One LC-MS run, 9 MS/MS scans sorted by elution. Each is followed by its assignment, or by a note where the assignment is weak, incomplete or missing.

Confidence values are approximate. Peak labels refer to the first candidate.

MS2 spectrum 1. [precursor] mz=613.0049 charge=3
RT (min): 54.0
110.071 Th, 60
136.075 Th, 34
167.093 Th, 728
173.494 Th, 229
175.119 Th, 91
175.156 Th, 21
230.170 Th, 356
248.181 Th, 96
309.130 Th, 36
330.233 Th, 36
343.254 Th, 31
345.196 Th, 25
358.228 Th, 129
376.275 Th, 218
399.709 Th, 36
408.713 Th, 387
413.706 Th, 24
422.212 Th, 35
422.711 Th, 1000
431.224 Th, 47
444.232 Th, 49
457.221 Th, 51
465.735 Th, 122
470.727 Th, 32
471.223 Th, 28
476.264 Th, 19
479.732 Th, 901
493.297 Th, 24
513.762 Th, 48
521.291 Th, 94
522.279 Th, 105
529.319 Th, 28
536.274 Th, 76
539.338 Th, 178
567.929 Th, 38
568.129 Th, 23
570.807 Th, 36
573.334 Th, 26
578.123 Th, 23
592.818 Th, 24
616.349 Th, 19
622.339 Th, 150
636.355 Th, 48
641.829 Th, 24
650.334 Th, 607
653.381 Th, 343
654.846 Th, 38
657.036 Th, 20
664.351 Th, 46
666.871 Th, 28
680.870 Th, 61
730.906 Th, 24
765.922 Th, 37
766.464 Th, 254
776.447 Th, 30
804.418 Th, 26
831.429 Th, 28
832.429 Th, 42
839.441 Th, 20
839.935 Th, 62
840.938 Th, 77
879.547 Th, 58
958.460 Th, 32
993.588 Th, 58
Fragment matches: 376.28 -> y1, 539.34 -> y2, 653.38 -> y3, 766.46 -> y4, 879.55 -> y5, 993.59 -> y6, 358.23 -> b1, 521.29 -> b2, 650.33 -> b3, 422.71 -> b4^2+, 958.46 -> b5, 479.73 -> b5^2+, 536.27 -> b6^2+, 592.82 -> b7^2+, 636.36 -> y3-NH3, 413.71 -> b4-H2O^2+, 470.73 -> b5-H2O^2+, 471.22 -> b5-NH3^2+, 330.23 -> a1, 493.30 -> a2, 622.34 -> a3, 309.13 -> internal-H(+57.02)N, 422.21 -> internal-H(+57.02)NI, 110.07 -> imm. H, 136.08 -> imm. Y, 230.17 -> tag ion
Likeliest peptide: (+229.16)-QYEH(+57.02)NIINYK(+229.16)
Est. probability: 75%

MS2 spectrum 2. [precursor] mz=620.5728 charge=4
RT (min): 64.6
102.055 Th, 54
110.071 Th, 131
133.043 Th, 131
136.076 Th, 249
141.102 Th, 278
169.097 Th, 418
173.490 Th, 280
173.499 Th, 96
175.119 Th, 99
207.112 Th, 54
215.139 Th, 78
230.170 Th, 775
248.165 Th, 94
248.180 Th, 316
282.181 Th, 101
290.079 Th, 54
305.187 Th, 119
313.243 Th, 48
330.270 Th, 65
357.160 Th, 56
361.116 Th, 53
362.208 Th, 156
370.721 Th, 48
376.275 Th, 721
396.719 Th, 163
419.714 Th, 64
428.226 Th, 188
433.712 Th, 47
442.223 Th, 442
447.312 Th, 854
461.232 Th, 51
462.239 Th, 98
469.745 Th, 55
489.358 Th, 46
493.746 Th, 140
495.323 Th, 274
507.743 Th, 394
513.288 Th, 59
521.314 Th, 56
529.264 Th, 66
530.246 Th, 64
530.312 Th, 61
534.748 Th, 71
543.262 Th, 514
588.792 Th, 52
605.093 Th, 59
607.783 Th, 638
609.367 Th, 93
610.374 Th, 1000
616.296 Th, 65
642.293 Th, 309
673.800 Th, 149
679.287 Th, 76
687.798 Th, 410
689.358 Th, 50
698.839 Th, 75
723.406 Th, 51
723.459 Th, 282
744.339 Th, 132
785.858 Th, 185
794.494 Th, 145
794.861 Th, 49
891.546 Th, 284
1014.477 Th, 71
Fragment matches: 376.28 -> y1, 447.31 -> y2, 610.37 -> y3, 723.46 -> y4, 794.49 -> y5, 891.55 -> y6, 495.32 -> b2, 248.17 -> b2^2+, 609.37 -> b3, 305.19 -> b3^2+, 723.41 -> b4, 362.21 -> b4^2+, 442.22 -> b5^2+, 1014.48 -> b6, 507.74 -> b6^2+, 543.26 -> b7^2+, 607.78 -> b8^2+, 687.80 -> b9^2+, 744.34 -> b10^2+, 794.86 -> b11^2+, 530.25 -> b11^3+, 433.71 -> b5-NH3^2+, 534.75 -> b7-NH3^2+, 679.29 -> b9-NH3^2+, 785.86 -> b11-H2O^2+, 330.27 -> a1, 141.10 -> internal-PA-CO, 169.10 -> internal-PA, 215.14 -> internal-LT, 282.18 -> internal-PAI, 290.08 -> internal-EC(+57.02), 361.12 -> internal-AEC(+57.02), 102.06 -> imm. E, 110.07 -> imm. H, 133.04 -> imm. C(cam), 136.08 -> imm. Y, 230.17 -> tag ion
Likeliest peptide: K(+229.16)HNNC(+57.02)MAEC(+57.02)LTPAIYAK(+229.16)
Est. probability: 50%
Also possible: (+229.16)-KHNNC(+57.02)MAEC(+57.02)LTPAIYAK(+229.16) [45%]

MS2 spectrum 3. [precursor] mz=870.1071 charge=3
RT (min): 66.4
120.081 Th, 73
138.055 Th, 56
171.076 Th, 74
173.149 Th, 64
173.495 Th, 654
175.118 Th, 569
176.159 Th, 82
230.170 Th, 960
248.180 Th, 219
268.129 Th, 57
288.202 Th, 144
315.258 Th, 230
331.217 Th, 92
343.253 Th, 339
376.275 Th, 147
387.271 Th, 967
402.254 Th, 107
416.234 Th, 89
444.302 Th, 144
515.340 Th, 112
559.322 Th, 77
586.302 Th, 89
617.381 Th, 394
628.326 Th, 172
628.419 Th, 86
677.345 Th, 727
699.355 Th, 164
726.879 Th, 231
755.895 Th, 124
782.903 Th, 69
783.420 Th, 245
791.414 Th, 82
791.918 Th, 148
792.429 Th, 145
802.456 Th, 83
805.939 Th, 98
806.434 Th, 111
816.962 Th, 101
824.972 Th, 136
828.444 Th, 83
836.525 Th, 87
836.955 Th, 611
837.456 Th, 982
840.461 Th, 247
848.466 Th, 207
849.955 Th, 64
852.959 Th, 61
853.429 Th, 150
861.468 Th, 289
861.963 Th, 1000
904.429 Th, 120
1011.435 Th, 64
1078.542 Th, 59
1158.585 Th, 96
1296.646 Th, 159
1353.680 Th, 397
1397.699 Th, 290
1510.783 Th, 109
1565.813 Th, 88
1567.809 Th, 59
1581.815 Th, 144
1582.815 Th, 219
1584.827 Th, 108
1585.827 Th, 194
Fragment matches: 376.28 -> y1, 617.38 -> y4, 802.46 -> y6, 1158.59 -> y10, 628.33 -> y11^2+, 416.23 -> b2, 586.30 -> b4, 699.36 -> b5, 853.43 -> b7, 1078.54 -> b10, 1296.65 -> b12, 1353.68 -> b13, 120.08 -> imm. F, 230.17 -> tag ion
Likeliest peptide: (+229.16)-GEP(+15.99)GP(+15.99)PGPAGFAGPP(+15.99)GADGQP(+15.99)GAK(+229.16)
Est. probability: 20%
Also possible: (+229.16)-GEP(+15.99)GPP(+15.99)GPAGFAGPP(+15.99)GADGQP(+15.99)GAK(+229.16) [15%]

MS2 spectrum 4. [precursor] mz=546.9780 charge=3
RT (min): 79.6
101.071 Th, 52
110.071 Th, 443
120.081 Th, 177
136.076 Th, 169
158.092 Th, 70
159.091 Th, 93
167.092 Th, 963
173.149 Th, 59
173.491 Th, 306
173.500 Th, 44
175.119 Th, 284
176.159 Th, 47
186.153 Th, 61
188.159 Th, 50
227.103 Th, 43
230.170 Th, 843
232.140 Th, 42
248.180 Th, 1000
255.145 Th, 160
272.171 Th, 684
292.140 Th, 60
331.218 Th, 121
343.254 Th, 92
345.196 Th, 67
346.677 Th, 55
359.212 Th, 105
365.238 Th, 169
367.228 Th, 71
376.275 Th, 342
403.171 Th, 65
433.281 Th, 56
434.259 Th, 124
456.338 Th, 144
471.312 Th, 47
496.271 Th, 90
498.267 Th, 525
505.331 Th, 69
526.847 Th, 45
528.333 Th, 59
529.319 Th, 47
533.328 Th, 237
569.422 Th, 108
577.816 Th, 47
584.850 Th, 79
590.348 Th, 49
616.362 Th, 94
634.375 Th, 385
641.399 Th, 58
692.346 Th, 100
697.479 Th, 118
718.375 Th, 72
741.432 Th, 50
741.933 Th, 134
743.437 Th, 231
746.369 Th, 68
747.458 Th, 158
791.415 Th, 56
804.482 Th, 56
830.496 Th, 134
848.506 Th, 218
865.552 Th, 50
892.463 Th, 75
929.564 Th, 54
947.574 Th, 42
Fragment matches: 175.12 -> y1, 272.17 -> y2, 498.27 -> y4, 692.35 -> y5, 346.68 -> y5^2+, 791.42 -> y6, 892.46 -> y7, 434.26 -> b2, 533.33 -> b3, 634.38 -> b4, 747.46 -> b5, 848.51 -> b6, 947.57 -> b7, 158.09 -> y1-NH3, 255.15 -> y2-NH3, 616.36 -> b4-H2O, 830.50 -> b6-H2O, 929.56 -> b7-H2O, 505.33 -> a3, 110.07 -> imm. H, 120.08 -> imm. F, 230.17 -> tag ion
Likeliest peptide: (+229.16)-FGVTITVH(+57.02)PEPR
Est. probability: 75%

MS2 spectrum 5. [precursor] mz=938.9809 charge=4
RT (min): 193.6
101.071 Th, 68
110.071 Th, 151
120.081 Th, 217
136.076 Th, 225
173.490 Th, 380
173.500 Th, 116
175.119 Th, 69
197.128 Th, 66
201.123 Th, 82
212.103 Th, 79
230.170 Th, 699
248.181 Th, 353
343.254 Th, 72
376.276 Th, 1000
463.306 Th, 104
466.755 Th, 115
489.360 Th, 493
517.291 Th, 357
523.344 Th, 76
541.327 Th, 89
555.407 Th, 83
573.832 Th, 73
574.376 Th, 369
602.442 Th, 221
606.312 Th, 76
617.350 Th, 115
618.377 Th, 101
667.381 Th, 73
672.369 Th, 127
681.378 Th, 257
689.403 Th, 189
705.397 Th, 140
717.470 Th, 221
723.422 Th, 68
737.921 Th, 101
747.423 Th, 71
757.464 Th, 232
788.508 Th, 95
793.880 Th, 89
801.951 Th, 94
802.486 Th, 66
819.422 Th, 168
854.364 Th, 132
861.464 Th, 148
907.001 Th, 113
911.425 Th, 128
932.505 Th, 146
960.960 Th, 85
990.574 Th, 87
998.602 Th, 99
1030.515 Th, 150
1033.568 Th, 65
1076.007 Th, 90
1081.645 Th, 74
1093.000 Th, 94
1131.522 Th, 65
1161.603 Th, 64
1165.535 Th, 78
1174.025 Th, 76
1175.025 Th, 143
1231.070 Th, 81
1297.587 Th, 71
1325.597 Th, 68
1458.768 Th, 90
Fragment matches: 376.28 -> y1, 705.40 -> y4, 911.43 -> y13^2+, 960.96 -> y14^2+, 1076.01 -> y16^2+, 1033.57 -> b5, 517.29 -> b5^2+, 573.83 -> b6^2+, 617.35 -> b7^2+, 681.38 -> b8^2+, 737.92 -> b9^2+, 801.95 -> b10^2+, 1131.52 -> y17-NH3^2+, 672.37 -> b8-H2O^2+, 101.07 -> imm. Q, 230.17 -> tag ion
Likeliest peptide: (+229.16)-K(+229.16)MEADLSQLQTEVEEAVQEC(+57.02)RN(+0.98)AEEK(+229.16)
Est. probability: 80%
Also possible: (+229.16)-K(+229.16)MEADLSQLQTEVEEAVQ(+0.98)EC(+57.02)RNAEEK(+229.16) [5%]

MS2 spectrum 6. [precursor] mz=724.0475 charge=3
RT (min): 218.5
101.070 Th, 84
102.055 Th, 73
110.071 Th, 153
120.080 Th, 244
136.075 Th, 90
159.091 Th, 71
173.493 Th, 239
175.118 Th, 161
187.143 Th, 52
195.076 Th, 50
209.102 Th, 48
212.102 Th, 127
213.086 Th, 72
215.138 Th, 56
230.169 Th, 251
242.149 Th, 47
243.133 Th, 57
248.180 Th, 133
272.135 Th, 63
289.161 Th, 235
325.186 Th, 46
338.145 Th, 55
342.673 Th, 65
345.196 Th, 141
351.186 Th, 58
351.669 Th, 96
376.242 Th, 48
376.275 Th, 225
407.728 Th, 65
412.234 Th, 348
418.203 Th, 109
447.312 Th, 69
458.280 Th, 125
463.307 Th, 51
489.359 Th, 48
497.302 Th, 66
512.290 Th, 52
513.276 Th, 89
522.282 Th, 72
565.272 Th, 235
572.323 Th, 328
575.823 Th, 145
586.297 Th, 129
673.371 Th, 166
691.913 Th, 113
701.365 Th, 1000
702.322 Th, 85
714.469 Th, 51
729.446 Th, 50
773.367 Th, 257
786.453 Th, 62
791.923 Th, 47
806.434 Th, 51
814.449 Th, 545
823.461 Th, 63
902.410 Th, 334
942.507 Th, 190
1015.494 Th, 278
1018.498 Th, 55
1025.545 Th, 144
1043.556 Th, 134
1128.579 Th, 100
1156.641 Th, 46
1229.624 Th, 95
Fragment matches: 175.12 -> y1, 586.30 -> y4, 1018.50 -> y8, 823.46 -> b5, 412.23 -> b5^2+, 575.82 -> b8^2+, 791.92 -> b12^2+, 497.30 -> b2-NH3, 806.43 -> b5-NH3, 101.07 -> imm. Q, 120.08 -> imm. F, 136.08 -> imm. Y, 230.17 -> tag ion
Likeliest peptide: (+229.16)-RQPPDLVDFAVDYFTR as its M+2 isotope
Est. probability: 50%

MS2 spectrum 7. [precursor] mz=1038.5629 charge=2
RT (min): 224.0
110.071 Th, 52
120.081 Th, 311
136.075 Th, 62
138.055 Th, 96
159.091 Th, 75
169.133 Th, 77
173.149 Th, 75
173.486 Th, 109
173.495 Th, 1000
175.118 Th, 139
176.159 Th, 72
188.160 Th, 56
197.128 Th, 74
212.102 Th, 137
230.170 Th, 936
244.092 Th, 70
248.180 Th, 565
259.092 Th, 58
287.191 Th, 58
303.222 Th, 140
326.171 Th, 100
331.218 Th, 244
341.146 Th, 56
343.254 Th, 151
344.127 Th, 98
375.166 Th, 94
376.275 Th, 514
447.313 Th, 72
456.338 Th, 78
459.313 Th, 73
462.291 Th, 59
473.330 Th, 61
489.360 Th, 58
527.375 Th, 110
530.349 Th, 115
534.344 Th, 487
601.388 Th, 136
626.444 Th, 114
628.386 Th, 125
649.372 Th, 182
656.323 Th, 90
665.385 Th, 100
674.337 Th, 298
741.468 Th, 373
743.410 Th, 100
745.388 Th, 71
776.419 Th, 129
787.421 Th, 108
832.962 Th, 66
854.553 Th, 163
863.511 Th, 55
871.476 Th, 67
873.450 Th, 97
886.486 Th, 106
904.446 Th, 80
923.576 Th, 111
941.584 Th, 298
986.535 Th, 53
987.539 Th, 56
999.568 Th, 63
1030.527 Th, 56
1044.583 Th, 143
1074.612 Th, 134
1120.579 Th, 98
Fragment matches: 376.28 -> y1, 534.34 -> y3, 649.37 -> y4, 873.45 -> y13^2+, 331.22 -> b1, 674.34 -> b4, 787.42 -> b5, 886.49 -> b6, 999.57 -> b7, 459.31 -> y2-H2O, 656.32 -> b4-H2O, 303.22 -> a1, 344.13 -> internal-PMD, 159.09 -> imm. W, 230.17 -> tag ion
Likeliest peptide: (+229.16)-TPMDLVLNWQN(+0.98)GTK(+229.16)
Est. probability: 99%

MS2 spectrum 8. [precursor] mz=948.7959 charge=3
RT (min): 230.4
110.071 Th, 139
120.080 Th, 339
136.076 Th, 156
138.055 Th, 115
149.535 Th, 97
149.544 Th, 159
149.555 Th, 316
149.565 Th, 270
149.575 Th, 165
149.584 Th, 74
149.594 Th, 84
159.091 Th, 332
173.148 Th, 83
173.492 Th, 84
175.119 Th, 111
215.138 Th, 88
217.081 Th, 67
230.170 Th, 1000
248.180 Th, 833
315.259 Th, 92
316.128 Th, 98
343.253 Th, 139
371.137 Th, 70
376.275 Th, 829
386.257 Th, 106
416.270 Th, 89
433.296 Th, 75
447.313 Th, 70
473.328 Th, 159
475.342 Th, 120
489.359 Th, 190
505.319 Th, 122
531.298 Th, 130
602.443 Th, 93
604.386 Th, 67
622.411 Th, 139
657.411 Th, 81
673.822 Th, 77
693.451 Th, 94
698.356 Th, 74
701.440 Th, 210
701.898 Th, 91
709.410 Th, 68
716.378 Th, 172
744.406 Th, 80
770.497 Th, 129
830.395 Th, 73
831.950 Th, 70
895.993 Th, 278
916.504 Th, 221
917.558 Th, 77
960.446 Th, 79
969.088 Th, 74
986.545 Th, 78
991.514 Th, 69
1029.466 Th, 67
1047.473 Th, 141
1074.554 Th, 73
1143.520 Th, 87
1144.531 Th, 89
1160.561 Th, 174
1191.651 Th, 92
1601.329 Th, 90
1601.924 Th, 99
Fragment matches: 175.12 -> y1, 830.40 -> y6, 1143.52 -> y9, 416.27 -> b2, 531.30 -> b3, 716.38 -> b5, 960.45 -> b7, 1047.47 -> b8, 1160.56 -> b9, 698.36 -> b5-H2O, 110.07 -> imm. H, 120.08 -> imm. F, 159.09 -> imm. W, 230.17 -> tag ion, 1144.53 -> y9 M+1
Likeliest peptide: (+229.16)-SVDGQEDSIWELLNQAQEH(+57.02)FGR
Est. probability: 40%

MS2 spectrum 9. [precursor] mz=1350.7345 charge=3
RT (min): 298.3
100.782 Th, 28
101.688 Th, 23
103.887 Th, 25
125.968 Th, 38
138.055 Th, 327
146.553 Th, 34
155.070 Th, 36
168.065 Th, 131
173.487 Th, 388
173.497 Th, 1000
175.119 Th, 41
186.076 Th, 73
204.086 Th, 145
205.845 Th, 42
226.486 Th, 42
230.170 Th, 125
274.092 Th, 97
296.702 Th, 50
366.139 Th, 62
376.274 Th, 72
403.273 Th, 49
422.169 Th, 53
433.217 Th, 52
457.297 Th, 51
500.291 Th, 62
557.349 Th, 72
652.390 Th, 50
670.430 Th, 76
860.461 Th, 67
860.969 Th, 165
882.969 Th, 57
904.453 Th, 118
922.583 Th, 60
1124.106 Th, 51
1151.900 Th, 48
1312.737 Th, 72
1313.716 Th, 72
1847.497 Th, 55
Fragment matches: 175.12 -> y1, 433.22 -> y4, 860.46 -> y8, 860.97 -> y16^2+, 557.35 -> b3, 670.43 -> b4, 1312.74 -> b11, 230.17 -> tag ion
Likeliest peptide: (+229.16)-VLDLSGNALEALPPGQGLGPAEPPSLPQLQSLNLSGNR as its M+1 isotope
Est. probability: 60%

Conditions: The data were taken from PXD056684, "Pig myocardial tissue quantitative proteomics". Sample origin: Sus scrofa domesticus. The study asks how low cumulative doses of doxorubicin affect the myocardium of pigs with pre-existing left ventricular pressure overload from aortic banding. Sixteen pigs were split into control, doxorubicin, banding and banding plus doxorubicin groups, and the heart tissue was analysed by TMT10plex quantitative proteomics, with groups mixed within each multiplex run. Recorded for this sample: strain: Large White; material: myocardial tissue. The protease used was trypsin. Instrument: Orbitrap Fusion (fragmentation by HCD).